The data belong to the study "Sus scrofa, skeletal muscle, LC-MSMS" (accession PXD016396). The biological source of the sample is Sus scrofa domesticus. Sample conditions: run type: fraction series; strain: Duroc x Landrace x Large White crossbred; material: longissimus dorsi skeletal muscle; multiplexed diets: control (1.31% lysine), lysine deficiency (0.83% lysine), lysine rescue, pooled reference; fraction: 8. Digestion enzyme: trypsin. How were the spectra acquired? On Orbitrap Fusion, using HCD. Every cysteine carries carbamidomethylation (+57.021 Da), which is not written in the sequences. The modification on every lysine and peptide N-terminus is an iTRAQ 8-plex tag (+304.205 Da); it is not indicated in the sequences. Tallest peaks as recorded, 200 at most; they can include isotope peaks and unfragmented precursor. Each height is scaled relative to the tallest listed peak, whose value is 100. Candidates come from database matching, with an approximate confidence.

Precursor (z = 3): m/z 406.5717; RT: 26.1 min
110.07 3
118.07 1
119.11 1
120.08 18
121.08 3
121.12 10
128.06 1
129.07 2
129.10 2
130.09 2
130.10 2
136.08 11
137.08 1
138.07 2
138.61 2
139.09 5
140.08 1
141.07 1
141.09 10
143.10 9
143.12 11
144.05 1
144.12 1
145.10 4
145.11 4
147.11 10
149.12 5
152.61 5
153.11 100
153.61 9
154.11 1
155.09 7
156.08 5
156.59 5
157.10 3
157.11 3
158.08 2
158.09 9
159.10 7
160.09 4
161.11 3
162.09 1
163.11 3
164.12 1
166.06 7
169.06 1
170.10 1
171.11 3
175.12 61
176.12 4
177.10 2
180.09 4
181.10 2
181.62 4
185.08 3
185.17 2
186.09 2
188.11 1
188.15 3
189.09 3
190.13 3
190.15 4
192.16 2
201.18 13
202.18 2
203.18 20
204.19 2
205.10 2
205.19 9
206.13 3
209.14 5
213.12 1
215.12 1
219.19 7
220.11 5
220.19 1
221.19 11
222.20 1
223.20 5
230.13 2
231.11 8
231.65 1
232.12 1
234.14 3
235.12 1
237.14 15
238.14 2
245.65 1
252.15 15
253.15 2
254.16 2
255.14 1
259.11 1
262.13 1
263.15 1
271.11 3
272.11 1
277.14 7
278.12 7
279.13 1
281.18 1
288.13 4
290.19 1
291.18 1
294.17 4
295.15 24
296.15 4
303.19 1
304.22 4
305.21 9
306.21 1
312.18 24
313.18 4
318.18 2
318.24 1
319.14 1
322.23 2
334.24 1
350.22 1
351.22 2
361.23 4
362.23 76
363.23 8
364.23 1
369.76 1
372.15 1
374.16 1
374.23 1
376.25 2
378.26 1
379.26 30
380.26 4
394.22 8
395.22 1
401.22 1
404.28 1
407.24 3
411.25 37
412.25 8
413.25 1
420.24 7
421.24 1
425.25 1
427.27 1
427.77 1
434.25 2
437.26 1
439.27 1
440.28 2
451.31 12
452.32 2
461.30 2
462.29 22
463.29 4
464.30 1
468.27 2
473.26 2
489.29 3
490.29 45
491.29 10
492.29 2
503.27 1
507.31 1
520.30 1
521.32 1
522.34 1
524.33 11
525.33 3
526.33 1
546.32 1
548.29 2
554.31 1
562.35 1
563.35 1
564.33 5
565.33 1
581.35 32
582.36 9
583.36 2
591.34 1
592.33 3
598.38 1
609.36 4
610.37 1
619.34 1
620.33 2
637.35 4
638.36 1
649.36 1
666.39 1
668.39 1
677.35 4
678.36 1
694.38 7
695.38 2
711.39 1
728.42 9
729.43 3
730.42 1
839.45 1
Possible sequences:
* GQFGIVHR 0.99
Mods: only the fixed ones
Monoisotopic mass: 1216.6983 Da
Intensity explained: 38%
Residues whose order the peaks leave open: G1-Q2
Labelled peaks: 110.07: imm H, 119.11: tag reporter, 121.12: tag reporter, 143.12: int. GI-28, 144.12: int. GI-28+i, 156.59: y_2^2, 157.11: y_1-18, 158.09: y_1-17, 171.11: int. GI, 175.12: y_1, 176.12: y_1+i, 177.10: int. FG-28, 205.10: int. FG, 206.13: y_3^2, 209.14: int. VH-28, 237.14: int. VH, 238.14: int. VH+i, 291.18: y_5^2, 294.17: y_2-18, 295.15: y_2-17, 296.15: y_2-17+i, 312.18: y_2, 313.18: y_2+i, 318.18: int. FGI, 334.24: a_1, 350.22: int. IVH, 394.22: y_3-17, 395.22: y_3-17+i, 407.24: int. GIVH, 411.25: y_3, 412.25: y_3+i, 413.25: y_3+2i, 490.29: b_2, 491.29: b_2+i, 492.29: b_2+2i, 507.31: y_4-17, 524.33: y_4, 525.33: y_4+i, 564.33: y_5-17, 565.33: y_5-17+i, 581.35: y_5, 582.36: y_5+i, 583.36: y_5+2i, 609.36: a_3, 610.37: a_3+i, 620.33: b_3-17, 666.39: a_4, 677.35: b_4-17, 694.38: b_4, 695.38: b_4+i, 711.39: y_6-17, 728.42: y_6, 729.43: y_6+i, 730.42: y_6+2i, 839.45: y_7-17